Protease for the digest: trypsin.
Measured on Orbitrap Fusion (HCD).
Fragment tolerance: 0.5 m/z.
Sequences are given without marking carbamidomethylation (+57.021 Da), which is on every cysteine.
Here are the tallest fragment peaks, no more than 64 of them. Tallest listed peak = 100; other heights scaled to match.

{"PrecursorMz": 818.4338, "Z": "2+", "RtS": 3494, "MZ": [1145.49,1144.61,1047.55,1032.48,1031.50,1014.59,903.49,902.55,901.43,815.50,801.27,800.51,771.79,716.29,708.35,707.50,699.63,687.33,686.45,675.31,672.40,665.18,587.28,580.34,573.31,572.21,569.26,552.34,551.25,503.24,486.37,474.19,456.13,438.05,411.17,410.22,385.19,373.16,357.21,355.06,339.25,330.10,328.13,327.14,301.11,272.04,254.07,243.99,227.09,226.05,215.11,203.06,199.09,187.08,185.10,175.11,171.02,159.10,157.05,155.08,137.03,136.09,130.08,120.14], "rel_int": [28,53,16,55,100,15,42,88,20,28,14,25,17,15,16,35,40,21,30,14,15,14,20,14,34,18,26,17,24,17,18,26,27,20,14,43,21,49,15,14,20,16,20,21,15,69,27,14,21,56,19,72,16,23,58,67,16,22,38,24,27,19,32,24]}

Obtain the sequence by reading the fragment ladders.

Precursor m/z 818.4338, charge 2+, neutral mass 1634.853 Da.

y ions read from the C-terminal end; the starting point is water plus a proton (19.018):
y? 155.08: +136.06 = a gap that this step does not resolve
y? 226.05: +70.97 = A
y? 339.25: +113.20 = L/I
y? 410.22: +70.97 = A
y? 573.31: +163.09 = Y
y? 686.45: +113.14 = L/I
y? 815.50: +129.05 = E
y? 902.55: +87.05 = S
y? 1031.50: +128.95 = E
y? 1144.61: +113.11 = L/I
Delta mass, final y ion to intact peptide (MH+): 491.25 = a gap that this step does not resolve

These singly charged ions give only part of the sequence: <gap 491.25>LESELYALA<gap 136.06>. L stands for leucine or isoleucine, which have the same mass.

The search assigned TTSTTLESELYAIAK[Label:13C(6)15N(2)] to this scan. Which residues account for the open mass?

- TTSTT: calculated 491.223, observed 491.25
- K[Label:13C(6)15N(2)]: calculated 136.109, observed 136.06
Peptide mass: 1634.849 Da (calculated).

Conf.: 0.99
What each peak is: 136.09: imm Y | 155.08: y1 | 175.11: a2 | 185.10: b2-18 | 203.06: b2 | 226.05: y2 | 272.04: b3-18 | 339.25: y3 | 373.16: b4-18 | 410.22: y4 | 411.17: y4 M+1 | 474.19: b5-18 | 573.31: y5 | 587.28: b6-18 | 686.45: y6 | 716.29: b7-18 | 815.50: y7 | 902.55: y8 | 903.49: y8 M+1 | 1031.50: y9 | 1032.48: y9 M+1 | 1144.61: y10 | 1145.49: y10 M+1